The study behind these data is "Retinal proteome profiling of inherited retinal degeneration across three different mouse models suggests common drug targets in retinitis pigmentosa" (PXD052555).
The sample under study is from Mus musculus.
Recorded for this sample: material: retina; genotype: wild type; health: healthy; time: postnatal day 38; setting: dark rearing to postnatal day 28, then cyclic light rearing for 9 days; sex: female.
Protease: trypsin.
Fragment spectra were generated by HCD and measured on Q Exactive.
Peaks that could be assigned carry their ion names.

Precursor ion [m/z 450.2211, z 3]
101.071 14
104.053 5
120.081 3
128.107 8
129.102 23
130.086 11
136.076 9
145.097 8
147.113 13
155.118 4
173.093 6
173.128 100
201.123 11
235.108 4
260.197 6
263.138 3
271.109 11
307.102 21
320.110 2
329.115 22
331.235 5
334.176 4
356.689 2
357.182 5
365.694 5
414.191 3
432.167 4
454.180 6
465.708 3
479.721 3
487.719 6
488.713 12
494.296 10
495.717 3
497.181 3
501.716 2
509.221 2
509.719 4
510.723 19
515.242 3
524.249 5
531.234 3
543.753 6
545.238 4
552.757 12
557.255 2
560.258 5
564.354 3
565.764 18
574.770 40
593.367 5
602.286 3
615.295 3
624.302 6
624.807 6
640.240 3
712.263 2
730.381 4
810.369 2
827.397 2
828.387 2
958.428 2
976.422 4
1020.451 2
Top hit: no peptide assigned
Neutral mass: 1347.641 Da